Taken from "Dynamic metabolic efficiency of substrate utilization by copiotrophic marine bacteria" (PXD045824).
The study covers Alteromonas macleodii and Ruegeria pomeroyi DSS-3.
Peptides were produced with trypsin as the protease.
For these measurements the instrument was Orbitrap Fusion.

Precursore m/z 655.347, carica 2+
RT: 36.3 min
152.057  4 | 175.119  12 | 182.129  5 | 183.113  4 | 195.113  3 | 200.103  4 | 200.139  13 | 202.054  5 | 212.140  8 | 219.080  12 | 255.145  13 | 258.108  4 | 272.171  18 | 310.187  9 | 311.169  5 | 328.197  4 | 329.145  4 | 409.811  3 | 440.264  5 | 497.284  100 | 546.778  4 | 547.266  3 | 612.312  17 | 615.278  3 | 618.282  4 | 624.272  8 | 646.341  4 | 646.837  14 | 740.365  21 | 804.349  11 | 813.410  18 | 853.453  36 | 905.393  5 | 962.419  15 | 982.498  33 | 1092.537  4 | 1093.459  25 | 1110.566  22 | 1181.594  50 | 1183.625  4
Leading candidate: KAQELQDGPAPR
Match confidence: 0.99
Backbone bonds with an ion: 10 of 11 | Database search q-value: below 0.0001 | Species: Ruegeria pomeroyi | Residues whose order the peaks leave open: P9-A10
Peak labels:
497.284 → y_5
1181.594 → y_11
853.453 → y_8
982.498 → y_9
1110.566 → y_10
740.365 → y_7
272.171 → y_2
813.410 → b_7
612.312 → y_6
646.837 → precursor-NH3^2+
255.145 → y_2-NH3
200.139 → b_2
175.119 → y_1
310.187 → b_3-H2O
440.264 → y_4
182.129 → b_2-H2O
311.169 → b_3-NH3
258.108 → internal-QE
546.778 → y_10-H2O^2+
328.197 → b_3
1092.537 → y_10-H2O
183.113 → b_2-NH3
646.341 → precursor-H2O^2+
329.145 → internal-AQE
200.103 → internal-AQ
547.266 → y_10-NH3^2+
Probably co-isolated: AM[Oxidation]MGTGEAAGEDR (2+, m/z 656.27): b_2 219.080, y_6 618.282, y_8 804.349, y_9 905.393, y_10 962.419, y_11 1093.459